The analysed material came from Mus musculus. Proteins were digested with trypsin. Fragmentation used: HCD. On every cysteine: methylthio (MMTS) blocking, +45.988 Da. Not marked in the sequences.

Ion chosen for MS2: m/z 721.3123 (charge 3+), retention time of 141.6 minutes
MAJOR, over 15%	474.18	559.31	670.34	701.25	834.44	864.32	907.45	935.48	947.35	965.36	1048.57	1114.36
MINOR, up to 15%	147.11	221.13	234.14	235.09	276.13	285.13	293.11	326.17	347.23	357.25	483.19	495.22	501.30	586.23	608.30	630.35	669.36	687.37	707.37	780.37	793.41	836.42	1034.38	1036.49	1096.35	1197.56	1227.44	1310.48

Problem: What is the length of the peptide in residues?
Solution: A total of 18 residues.

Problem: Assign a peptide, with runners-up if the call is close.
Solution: HFDGEDYTCITFQPDLSK - confident

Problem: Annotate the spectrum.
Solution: 147.11: y1+; 234.14: y2+; 276.13: int. FQ; 285.13: b2+; 326.17: int. PDL; 347.23: y3+; 474.18: b8-H2O++; 483.19: b8++; 559.31: y5+; 586.23: b5+; 669.36: y6-H2O+; 670.34: y6-NH3+; 687.37: y6+; 701.25: b6+; 834.44: y7+; 864.32: b7+; 935.48: y8+; 947.35: b8-H2O+; 965.36: b8+; 1048.57: y9+; 1096.35: b9-H2O+; 1114.36: b9+; 1197.56: y10+; 1227.44: b10+; 1310.48: b11-H2O+

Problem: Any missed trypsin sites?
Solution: None were missed.